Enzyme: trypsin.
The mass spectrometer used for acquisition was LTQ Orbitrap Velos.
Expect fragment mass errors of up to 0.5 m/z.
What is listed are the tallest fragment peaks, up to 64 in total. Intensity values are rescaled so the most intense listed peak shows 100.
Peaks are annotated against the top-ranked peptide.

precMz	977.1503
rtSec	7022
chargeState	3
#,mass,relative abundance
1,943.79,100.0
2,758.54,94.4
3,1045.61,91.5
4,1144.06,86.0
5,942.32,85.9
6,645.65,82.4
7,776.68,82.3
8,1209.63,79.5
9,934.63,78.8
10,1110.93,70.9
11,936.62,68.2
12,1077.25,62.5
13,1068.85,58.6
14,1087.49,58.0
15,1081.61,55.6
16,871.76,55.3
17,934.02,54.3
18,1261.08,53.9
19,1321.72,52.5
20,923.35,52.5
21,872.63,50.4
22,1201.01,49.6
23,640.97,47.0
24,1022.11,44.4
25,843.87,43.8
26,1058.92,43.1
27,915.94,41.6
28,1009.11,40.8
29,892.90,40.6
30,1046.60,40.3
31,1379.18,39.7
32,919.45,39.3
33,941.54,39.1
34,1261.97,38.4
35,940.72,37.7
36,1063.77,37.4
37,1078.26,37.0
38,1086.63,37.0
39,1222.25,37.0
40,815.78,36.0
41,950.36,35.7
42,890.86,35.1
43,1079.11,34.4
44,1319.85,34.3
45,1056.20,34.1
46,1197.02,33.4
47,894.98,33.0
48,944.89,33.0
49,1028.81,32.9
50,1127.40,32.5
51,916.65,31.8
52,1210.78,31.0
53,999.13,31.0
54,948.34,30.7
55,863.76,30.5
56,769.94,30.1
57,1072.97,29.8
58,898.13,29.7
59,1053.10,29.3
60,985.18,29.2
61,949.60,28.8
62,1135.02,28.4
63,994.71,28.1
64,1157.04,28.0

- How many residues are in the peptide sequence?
  25 residues.

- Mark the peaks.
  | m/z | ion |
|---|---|
| 645.65 | y(5) |
| 758.54 | y(6) |
| 871.76 | y(7) |
| 1045.61 | y(9) |
| 776.68 | b(6) |
| 934.63 | b(8) |
| 1081.61 | b(9) |
| 1209.63 | b(10) |
| 892.90 | b(15)++ |
| 1086.63 | b(19)++ |
| 1201.01 | b(21)++ |
| 1135.02 | b(20)-NH3++ |
| 1046.60 | y(9) 13C |
| 1210.78 | b(10) 13C |

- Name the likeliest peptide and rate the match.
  {"RYDDLLSAFQAEM(+15.99)LNTSSLLDQLNR": "near certain, 99%"}

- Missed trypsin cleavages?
  1, C-terminal to R1.

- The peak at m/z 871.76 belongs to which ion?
  The peak at m/z 871.76 is the ion y(7), which here means the last 7 residues (LLDQLNR), charge 1+.